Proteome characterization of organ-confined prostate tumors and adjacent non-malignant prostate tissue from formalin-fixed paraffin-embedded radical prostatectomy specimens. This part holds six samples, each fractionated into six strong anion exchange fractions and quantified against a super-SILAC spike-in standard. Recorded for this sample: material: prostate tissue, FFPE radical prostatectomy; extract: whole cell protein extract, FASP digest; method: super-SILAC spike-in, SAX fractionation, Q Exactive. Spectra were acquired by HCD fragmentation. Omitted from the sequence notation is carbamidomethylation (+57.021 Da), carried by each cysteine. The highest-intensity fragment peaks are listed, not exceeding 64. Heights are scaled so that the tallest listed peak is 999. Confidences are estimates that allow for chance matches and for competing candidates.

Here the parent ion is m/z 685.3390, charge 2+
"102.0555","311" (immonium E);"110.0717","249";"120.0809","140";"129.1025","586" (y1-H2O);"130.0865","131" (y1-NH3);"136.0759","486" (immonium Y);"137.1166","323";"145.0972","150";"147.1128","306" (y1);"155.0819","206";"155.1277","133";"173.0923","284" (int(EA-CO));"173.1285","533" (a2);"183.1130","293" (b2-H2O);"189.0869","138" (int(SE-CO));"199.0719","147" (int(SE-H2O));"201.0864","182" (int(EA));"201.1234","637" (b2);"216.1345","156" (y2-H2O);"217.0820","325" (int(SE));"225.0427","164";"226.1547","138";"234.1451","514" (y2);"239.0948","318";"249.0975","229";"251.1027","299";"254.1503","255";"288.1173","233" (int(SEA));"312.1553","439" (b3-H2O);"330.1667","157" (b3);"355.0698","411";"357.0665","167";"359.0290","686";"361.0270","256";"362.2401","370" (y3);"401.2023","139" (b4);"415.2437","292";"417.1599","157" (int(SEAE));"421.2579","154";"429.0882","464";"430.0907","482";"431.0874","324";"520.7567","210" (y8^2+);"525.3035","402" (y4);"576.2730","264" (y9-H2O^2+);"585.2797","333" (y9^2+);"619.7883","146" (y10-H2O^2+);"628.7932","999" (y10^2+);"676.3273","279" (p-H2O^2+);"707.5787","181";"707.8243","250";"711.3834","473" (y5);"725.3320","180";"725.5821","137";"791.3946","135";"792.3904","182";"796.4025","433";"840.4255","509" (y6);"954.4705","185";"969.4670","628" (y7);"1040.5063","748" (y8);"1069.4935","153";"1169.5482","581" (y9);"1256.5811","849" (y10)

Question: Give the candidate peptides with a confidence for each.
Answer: ISEAEEWYKSK
Est. probability: 0.99
Other contenders: none